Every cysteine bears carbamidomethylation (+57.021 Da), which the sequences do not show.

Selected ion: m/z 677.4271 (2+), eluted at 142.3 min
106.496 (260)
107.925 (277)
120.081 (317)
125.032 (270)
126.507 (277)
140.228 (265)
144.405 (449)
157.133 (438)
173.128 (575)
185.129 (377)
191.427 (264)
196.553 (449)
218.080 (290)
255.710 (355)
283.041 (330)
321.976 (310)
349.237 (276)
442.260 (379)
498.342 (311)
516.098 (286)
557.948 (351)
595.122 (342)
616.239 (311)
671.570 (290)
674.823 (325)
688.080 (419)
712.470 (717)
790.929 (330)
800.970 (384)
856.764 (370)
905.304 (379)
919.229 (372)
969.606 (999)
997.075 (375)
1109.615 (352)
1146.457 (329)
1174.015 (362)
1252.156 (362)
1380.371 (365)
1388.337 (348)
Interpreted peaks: 498.342 is y4 | 712.470 is y6 +TI | 969.606 is y9 +GSL | 185.129 is b2 +AL | 442.260 is b5 +SLG | 157.133 is a2
Putative peptide: ALSLGSLTIPLIR
Confidence: probable
Formula: C62H112N16O17
Theoretical neutral mass: 1352.8391 Da
Error: +0.4 ppm
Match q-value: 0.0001
Protein: Extended synaptotagmin 1 (ESYT1, A0A671VN36)
Species: Sparus aurata
Neutral mass: 1352.840 Da
Residues whose order the peaks leave open: A1-L2, S3-L4, S6-L7, T8-I9, P10-R13

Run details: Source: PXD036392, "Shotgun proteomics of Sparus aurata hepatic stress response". Sample: Sparus aurata. The sample: material: liver; trial: overcrowding; time: 54 days. Proteins were subjected to digestion with trypsin. MS instrument: Q Exactive.